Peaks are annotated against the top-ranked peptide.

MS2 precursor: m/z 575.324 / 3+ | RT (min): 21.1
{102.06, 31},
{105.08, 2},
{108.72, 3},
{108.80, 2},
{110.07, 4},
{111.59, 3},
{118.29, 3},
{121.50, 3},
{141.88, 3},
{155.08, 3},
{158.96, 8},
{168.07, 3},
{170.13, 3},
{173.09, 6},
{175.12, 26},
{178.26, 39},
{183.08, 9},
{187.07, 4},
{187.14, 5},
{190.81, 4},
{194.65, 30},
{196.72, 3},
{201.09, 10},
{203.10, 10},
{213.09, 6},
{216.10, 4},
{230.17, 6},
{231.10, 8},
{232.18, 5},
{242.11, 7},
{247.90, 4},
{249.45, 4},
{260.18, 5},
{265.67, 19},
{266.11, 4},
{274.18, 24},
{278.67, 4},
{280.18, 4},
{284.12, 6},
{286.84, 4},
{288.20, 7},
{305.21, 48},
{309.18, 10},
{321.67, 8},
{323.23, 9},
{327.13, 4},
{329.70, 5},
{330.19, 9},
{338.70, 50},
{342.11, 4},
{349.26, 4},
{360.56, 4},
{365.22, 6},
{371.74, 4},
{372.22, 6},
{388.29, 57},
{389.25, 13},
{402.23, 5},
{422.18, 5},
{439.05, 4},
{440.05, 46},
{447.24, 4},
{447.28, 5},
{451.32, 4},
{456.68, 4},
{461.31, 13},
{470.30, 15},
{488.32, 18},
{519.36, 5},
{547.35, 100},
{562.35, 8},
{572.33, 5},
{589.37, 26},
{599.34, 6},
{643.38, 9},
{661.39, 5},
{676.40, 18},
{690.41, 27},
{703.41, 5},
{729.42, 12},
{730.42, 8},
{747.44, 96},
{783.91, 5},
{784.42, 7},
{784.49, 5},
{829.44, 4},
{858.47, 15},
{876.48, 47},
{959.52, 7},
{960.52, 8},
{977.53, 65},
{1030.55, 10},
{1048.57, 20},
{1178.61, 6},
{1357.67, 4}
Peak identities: 102.06 (E immonium), 155.08 (internal-AT-18), 173.09 (internal-AT), 175.12 (y1), 183.08 (internal-EA-18), 187.07 (internal-EG), 201.09 (internal-EA), 203.10 (internal-TT), 213.09 (internal-TE-18), 231.10 (internal-TE), 265.67 (b2-17^2+), 274.18 (b2^2+), 288.20 (y2), 305.21 (cleaved tag), 329.70 (b3-18^2+), 330.19 (b3-17^2+), 338.70 (b3^2+), 365.22 (b4-18^2+), 372.22 (y3-17), 389.25 (y3), 488.32 (y4), 519.36 (a2), 547.35 (b2), 562.35 (internal-K(+304.21)E), 589.37 (y5), 676.40 (b3), 690.41 (y6), 729.42 (b4-18), 747.44 (b4), 858.47 (y8-18), 876.48 (y8), 959.52 (b6-18), 960.52 (b6-18 iso1), 977.53 (b6), 1030.55 (y10-18), 1048.57 (y10)
Peptide call: NK(+304.21)EATEGTTVTLR (prob. 99%)
Modifications: a TMTpro tag on K2
Calculated monoisotopic mass: 1722.9437 Da
Intensity explained: 63%
Bonds covered: 11 of 12
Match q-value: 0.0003
Precursor neutral mass: 1722.950 Da

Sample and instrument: The sample was sourced from Mus musculus. Conditions of this sample: material: heart. The digest was prepared with trypsin. Acquisition details: instrument Orbitrap Fusion Lumos, fragmentation HCD.